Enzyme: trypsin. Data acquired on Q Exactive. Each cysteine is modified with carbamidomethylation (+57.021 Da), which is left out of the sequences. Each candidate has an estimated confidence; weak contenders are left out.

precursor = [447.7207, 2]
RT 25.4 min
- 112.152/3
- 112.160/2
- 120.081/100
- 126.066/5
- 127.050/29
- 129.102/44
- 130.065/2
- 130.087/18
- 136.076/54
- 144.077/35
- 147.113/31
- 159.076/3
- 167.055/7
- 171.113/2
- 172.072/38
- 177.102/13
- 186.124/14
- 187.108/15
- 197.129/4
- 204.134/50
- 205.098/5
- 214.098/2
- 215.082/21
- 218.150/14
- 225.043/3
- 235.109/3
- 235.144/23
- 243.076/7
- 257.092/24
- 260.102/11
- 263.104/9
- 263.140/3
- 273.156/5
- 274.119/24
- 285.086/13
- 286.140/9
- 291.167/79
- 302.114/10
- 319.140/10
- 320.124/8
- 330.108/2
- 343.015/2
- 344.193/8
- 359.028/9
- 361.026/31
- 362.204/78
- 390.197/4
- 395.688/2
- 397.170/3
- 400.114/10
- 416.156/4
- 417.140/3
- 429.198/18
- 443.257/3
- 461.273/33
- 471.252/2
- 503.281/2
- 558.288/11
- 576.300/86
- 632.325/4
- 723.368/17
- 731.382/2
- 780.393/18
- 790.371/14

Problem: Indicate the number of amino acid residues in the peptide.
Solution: 9 residues long.

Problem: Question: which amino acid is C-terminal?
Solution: K = lysine.

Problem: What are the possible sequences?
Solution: NGFDVASGK
Estimated confidence: 0.99

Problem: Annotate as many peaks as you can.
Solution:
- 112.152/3 unknown
- 112.160/2 unknown
- 120.081/100 F immonium
- 126.066/5 unknown
- 127.050/29 unknown
- 129.102/44 y1-H2O
- 130.065/2 unknown
- 130.087/18 y1-NH3
- 136.076/54 unknown
- 144.077/35 a2
- 147.113/31 y1
- 159.076/3 int(AS)
- 167.055/7 unknown
- 171.113/2 int(VA)
- 172.072/38 b2
- 177.102/13 int(GF-CO)
- 186.124/14 y2-H2O
- 187.108/15 y2-NH3
- 197.129/4 unknown
- 204.134/50 y2
- 205.098/5 int(GF)
- 214.098/2 unknown
- 215.082/21 unknown
- 218.150/14 unknown
- 225.043/3 unknown
- 235.109/3 int(FD-CO)
- 235.144/23 unknown
- 243.076/7 unknown
- 257.092/24 unknown
- 260.102/11 unknown
- 263.104/9 int(FD)
- 263.140/3 unknown
- 273.156/5 y3-H2O
- 274.119/24 unknown
- 285.086/13 unknown
- 286.140/9 int(DVA)
- 291.167/79 y3
- 302.114/10 b3-NH3
- 319.140/10 b3
- 320.124/8 int(GFD)
- 330.108/2 unknown
- 343.015/2 unknown
- 344.193/8 y4-H2O
- 359.028/9 unknown
- 361.026/31 unknown
- 362.204/78 y4
- 390.197/4 unknown
- 395.688/2 unknown
- 397.170/3 unknown
- 400.114/10 unknown
- 416.156/4 b4-H2O
- 417.140/3 b4-NH3
- 429.198/18 unknown
- 443.257/3 unknown
- 461.273/33 y5
- 471.252/2 unknown
- 503.281/2 unknown
- 558.288/11 y6-H2O
- 576.300/86 y6
- 632.325/4 unknown
- 723.368/17 y7
- 731.382/2 unknown
- 780.393/18 y8
- 790.371/14 unknown

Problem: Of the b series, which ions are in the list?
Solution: b2 and b3.

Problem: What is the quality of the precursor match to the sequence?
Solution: The computed m/z is 447.7194; the error is therefore +2.8 ppm.

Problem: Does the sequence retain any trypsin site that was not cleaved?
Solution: There are none.